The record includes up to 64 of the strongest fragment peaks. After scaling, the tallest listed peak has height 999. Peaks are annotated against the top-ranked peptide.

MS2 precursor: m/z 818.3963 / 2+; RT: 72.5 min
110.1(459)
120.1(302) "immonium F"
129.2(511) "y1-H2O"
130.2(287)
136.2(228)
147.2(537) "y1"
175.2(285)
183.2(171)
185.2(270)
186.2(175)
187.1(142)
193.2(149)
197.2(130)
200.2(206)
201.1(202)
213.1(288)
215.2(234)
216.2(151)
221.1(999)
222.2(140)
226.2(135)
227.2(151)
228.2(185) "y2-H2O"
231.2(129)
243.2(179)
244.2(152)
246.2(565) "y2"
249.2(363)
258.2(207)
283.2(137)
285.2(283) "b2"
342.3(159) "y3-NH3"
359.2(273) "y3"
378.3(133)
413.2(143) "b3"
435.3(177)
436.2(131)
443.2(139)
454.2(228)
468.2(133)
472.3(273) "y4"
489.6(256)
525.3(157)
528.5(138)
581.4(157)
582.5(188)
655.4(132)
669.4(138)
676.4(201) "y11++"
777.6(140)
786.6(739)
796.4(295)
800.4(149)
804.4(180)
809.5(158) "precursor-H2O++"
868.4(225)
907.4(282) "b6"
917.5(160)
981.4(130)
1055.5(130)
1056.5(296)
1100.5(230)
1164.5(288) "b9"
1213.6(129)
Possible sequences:
#1 HM[+15.9949]QW[+31.9898]FEAADLIVK, 85%
Mods: oxidation on M2 and dioxidation on W4
Calculated monoisotopic mass: 1634.7763 Da
Intensity explained: 28%
Bonds covered: 7 of 12
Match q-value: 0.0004
Precursor neutral mass: 1634.778 Da

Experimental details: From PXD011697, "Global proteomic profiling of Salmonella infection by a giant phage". The biological source of the sample is Salmonella phage SPN3US. Experimental condition: material: cells; medium: M9CA medium with glucose. Digestion enzyme: trypsin. The peptides were measured on Orbitrap Fusion Lumos. Fragment tolerance: 0.5 m/z.